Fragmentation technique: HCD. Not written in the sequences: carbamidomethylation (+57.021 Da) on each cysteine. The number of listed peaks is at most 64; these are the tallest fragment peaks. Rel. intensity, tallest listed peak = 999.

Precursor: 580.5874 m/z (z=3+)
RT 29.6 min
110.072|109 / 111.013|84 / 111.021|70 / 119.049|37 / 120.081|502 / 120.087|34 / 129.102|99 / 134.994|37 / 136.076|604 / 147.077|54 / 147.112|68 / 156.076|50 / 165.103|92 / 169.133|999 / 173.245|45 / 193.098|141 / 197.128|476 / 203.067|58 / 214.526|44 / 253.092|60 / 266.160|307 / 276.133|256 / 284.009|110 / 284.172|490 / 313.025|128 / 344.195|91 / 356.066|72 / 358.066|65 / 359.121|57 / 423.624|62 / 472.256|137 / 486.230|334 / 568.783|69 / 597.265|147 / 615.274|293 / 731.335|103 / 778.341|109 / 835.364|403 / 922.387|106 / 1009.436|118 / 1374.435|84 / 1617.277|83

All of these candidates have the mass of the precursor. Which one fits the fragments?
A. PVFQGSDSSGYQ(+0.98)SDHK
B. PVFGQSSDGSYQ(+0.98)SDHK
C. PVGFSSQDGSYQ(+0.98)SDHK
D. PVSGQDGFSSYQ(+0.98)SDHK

Option A. Matching b and y ions: 12 for A, 8 for B, 7 for C and 6 for D.

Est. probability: 99%
Matched peaks:
110.072: immonium H
120.081: immonium F
129.102: y1-H2O
136.076: immonium Y
147.112: y1
169.133: a2
197.128: b2
203.067: int(SD)
253.092: int(DH)
266.160: y2-H2O
276.133: int(FQ)
284.172: y2
344.195: b3
472.256: b4
486.230: y4
597.265: y5-H2O
615.274: y5
731.335: b7
778.341: y6
835.364: y7
922.387: y8
1009.436: y9